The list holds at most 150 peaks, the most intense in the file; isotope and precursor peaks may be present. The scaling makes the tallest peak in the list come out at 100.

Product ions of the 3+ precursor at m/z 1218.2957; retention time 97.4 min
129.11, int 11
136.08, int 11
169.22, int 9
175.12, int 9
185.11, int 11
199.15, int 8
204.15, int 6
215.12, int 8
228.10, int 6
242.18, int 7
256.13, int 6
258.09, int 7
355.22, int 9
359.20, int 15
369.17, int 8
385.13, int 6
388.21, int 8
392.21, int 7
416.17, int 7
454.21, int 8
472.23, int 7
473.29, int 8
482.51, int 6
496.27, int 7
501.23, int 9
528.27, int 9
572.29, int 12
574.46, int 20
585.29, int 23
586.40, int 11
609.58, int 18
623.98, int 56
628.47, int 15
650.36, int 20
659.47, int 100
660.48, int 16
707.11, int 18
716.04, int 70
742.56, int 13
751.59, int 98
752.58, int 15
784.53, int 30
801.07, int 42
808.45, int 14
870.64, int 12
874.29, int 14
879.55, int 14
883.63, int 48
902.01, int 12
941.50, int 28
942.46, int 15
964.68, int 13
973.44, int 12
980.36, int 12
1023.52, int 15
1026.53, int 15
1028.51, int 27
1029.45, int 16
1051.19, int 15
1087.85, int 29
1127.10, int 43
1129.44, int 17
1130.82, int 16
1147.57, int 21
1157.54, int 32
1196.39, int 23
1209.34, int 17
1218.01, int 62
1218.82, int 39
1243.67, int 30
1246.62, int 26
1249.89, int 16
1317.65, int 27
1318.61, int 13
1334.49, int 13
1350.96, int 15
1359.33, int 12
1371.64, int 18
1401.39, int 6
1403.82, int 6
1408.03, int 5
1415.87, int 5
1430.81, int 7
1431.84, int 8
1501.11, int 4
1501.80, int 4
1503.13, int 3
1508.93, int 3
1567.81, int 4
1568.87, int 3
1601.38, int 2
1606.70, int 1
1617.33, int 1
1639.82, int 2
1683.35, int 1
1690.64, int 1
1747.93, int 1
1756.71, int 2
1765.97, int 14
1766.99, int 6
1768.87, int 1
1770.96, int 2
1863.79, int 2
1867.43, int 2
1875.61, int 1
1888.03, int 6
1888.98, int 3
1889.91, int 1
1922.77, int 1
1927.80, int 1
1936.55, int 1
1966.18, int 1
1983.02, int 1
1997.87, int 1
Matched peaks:
mz,ion
175.12,y1 +R
359.20,y3 +PS
585.29,y5 +PE
941.50,y9
1028.51,y10 +S
1157.54,y11 +E
1371.64,y13 +TL
1567.81,y15 +PV
784.53,y15 2+
1765.97,y17 +PT
883.63,y17 2+
136.08,b2 2+ +RL
1147.57,b11
574.46,b11 2+
1246.62,b12 +V
623.98,b12 2+
1317.65,b13 +A
659.47,b13 2+
1430.81,b14 +L
716.04,b14 2+
1501.80,b15 +A
751.59,b15 2+
801.07,b16 2+ +V
1888.03,b19 +ASE
1359.33,y28-H2O 2+
129.11,a1
242.18,a2
586.40,y5 13C
942.46,y9 13C
1029.45,y10 13C
1318.61,b13 13C
1568.87,y15 13C
1766.99,y17 13C
1888.98,b19 13C
Best match: RLSLFGEDSAAVALAVASEPTPVTLESPSTAPEPSR, probability 0.90
Formula: C159H258N42O56; Calculated monoisotopic mass: 3651.8632 Da; Precursor mass error: +0.6 ppm; Explained intensity: 50%; Cleavages seen: 16 of 35; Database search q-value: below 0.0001; Protein match: RIKEN cDNA 2900026A02 gene (2900026A02Rik, A0A1B0GR85); Species: Mus musculus; Measured neutral mass: 3651.865 Da

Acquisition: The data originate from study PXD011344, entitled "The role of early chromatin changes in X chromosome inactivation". This one is from Mus musculus. The sample: strain: TX1072 female embryonic stem cell line or derived clone; material: embryonic stem cell nuclear extract; extract: anti-FLAG immunoprecipitation, on-bead digest. Peptides were produced with trypsin as the protease. Recorded with HCD fragmentation (instrument: Orbitrap Fusion). Fragment masses are of low resolution, good to about 0.5 m/z.